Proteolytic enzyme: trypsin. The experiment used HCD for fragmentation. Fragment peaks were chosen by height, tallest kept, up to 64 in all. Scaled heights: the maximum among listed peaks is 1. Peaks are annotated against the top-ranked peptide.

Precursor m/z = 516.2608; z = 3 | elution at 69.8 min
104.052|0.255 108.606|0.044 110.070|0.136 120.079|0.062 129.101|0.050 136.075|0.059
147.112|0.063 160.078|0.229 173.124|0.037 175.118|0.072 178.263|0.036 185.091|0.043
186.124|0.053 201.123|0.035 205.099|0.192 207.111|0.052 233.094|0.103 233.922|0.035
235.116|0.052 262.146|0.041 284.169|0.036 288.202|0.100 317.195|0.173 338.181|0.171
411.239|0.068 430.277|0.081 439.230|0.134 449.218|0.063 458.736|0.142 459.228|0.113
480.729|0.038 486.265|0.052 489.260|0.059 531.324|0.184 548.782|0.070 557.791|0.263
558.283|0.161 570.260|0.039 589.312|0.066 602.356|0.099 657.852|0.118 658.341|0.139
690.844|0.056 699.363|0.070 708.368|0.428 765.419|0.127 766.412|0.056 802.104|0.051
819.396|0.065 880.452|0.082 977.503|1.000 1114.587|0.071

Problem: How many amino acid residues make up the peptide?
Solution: The peptide has 14 residues.

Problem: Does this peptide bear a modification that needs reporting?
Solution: Nope.

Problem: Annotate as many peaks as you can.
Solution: 104.052 is imm. M, 110.070 is imm. H, 136.075 is imm. Y, 175.118 is y(1), 201.123 is int. TV, 205.099 is a(2), 233.094 is b(2), 317.195 is y(3), 338.181 is int. TVH, 430.277 is y(4), 439.230 is int. TTVH, 489.260 is y(9)++, 531.324 is y(5), 548.782 is y(10)-H2O++, 557.791 is y(10)++, 570.260 is b(5), 602.356 is y(6), 657.852 is y(12)++, 699.363 is y(13)-H2O++, 708.368 is y(13)++, 765.419 is y(7), 880.452 is y(8), 977.503 is y(9)

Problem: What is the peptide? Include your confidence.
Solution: MTTVHPDYATLAAR
Chance of being right: 0.99

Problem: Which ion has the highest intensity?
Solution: mz=977.503; ion=y(9); description=the last 9 residues (PDYATLAAR), charge 1+

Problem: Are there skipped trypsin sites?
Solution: No, none.